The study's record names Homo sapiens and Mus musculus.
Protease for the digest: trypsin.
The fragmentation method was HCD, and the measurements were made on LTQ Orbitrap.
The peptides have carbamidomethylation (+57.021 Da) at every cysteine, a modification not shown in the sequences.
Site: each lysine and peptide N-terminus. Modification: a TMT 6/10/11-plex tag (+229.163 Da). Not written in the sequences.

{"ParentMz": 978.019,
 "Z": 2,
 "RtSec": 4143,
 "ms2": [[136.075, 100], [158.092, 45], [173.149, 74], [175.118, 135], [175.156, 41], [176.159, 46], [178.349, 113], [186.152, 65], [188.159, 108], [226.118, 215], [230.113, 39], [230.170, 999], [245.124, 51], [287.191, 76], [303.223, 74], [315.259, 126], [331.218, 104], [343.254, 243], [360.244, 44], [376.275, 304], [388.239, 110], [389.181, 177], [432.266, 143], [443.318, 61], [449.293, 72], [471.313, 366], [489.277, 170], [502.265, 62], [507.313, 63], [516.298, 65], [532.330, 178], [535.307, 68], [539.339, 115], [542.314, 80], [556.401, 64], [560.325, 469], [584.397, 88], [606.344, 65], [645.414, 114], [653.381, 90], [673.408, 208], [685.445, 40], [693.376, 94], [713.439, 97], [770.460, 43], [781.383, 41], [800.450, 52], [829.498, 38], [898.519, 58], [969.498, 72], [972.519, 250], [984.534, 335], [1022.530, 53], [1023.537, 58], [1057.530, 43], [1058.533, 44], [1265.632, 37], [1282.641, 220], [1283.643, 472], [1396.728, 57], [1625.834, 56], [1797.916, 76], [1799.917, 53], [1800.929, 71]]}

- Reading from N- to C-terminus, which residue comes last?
  Arginine, symbol R.

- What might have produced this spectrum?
  TTQIPQYLYEGGISR
ID confidence: very strong

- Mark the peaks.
  136.075	imm. Y
158.092	y1-NH3
175.118	y1
230.170	intact tag
245.124	y2-NH3
303.223	a1
331.218	b1
389.181	int(PQY)
432.266	b2
489.277	y5
502.265	int(IPQY)
532.330	a3
542.314	b3-H2O
560.325	b3
645.414	a4
673.408	b4
770.460	b5
781.383	y7
898.519	b6
1057.530	y9
1058.533	y9 13C
1282.641	y11

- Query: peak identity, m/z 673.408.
  The signal at m/z 673.408 is annotated b4: the first 4 residues (TTQI), charge 1+.

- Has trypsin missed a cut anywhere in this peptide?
  Zero missed sites.